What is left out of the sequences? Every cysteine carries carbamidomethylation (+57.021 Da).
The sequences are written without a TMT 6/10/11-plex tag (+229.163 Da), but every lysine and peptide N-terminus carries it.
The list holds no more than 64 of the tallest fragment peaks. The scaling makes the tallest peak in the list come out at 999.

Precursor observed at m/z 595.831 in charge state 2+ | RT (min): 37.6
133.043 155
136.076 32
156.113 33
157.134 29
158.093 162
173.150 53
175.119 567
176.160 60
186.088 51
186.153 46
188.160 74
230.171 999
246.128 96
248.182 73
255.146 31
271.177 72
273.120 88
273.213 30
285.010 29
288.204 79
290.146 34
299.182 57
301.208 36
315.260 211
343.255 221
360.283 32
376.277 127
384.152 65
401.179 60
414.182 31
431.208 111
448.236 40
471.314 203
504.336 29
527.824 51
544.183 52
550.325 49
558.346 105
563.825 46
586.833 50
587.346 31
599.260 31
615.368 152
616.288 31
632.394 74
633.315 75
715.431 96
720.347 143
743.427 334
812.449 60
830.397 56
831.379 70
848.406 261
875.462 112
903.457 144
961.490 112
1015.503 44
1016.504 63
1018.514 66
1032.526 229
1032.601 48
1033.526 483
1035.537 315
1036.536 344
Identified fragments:
mz,ion
230.171,tag ion
175.119,y1+
743.427,b5+
848.406,y7+
343.255,b1+
315.260,a1+
471.314,b2+
158.093,y1-NH3+
133.043,Imm-C(cam)
615.368,b4+
903.457,b6+
720.347,y6+
875.462,a6+
431.208,y3-NH3+
558.346,b3+
715.431,a5+
273.120,int(QSG)
288.204,y2+
633.315,y5+
271.177,y2-NH3+
831.379,y7-NH3+
401.179,int(QSGQ)
830.397,y7-H2O+
448.236,y3+
616.288,y5-NH3+
Leading candidate: IQSGQCLR (0.99)
Mods: only the fixed ones; Chemical formula: C46[13C]4H88N15[15N]O15S; Backbone bonds with an ion: 7 of 7; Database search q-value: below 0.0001; From protein: WD40 repeat-containing protein SMU1 (Smu1, Q3UKJ7); Protein positions: 293-300; Protein's organism: Mus musculus; Precursor neutral mass: 1189.647 Da; Residues the ladder does not order: none

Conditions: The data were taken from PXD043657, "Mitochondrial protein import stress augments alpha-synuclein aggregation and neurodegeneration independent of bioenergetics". The origin of the sample is Mus musculus. Experimental condition: material: spinal cord, Triton X-100 insoluble fraction; extract: 0.5% Triton X-100 insoluble fraction. Enzymatic digestion was performed using trypsin. Run on Orbitrap Fusion Lumos.